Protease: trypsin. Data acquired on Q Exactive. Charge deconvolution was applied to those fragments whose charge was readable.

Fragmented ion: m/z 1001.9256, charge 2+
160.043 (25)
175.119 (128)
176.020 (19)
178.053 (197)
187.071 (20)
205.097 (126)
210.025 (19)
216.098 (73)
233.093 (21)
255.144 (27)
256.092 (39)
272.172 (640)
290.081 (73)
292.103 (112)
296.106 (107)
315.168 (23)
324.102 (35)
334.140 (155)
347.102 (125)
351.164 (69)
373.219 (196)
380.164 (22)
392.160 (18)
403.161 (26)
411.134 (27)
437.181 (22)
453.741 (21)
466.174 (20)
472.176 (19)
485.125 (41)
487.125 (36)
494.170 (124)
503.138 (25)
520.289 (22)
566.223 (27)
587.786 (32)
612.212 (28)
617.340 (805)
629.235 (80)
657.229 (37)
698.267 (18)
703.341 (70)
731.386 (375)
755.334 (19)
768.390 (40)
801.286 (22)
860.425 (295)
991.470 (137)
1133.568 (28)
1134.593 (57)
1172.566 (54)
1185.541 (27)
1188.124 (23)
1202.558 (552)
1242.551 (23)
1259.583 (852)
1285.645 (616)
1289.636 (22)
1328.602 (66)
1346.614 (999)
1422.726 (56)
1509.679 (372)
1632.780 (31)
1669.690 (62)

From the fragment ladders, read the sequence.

Precursor at m/z 1001.9256 and 2+, hence neutral mass 2001.837 Da.

y series, read from the C-terminus, beginning at water plus a proton (19.018):
y1 175.119: +156.101 = R
y2 272.172: +97.053 = P
y3 373.219: +101.047 = T
y4 520.289: +147.070 = F
y5 617.340: +97.051 = P
y6 731.386: +114.046 = N
y7 860.425: +129.039 = E
y8 991.470: +131.045 = M
y10 1202.558: +211.088 = a gap, perhaps N + P
y11 1259.583: +57.025 = G
y12 1346.614: +87.031 = S
y13 1509.679: +163.065 = Y
Last y -> MH+ (whole peptide): 493.16 = residues left unassigned

b ions in order from the N-terminus, measured from a proton (1.007):
b2 205.097: +204.090 = a gap, perhaps F + G
b3 334.140: +129.043 = E
b4 494.170: +160.030 = C(+57.02)
b5 657.229: +163.059 = Y
b7 801.286: +144.057 = a gap, perhaps G + S

Sequence with mass gaps: {204.090}EC[Carbamidomethyl]YSG{211.088}MENPFTPR.

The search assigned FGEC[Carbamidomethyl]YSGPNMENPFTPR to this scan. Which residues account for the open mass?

204.090 = FG (calculated 204.090)
211.088 = PN (calculated 211.096)
Total: 2001.835 Da calculated, 2001.837 Da from the precursor.

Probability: 0.99
Peak annotations: y1 175.119 | internal-GE 187.071 | b2 205.097 | y2-NH3 255.144 | y2 272.172 | internal-EC[Carbamidomethyl] 290.081 | internal-C[Carbamidomethyl]Y-CO 296.106 | internal-C[Carbamidomethyl]Y 324.102 | b3 334.140 | internal-GEC[Carbamidomethyl] 347.102 | y3 373.219 | internal-C[Carbamidomethyl]YS 411.134 | a4 466.174 | b4 494.170 | y4 520.289 | y5 617.340 | a5 629.235 | b5 657.229 | y6 731.386 | b7 801.286 | y7 860.425 | y8 991.470 | y10-NH3 1185.541 | y10 1202.558 | y11-NH3 1242.551 | y11 1259.583 | y12-H2O 1328.602 | y12 1346.614 | y13 1509.679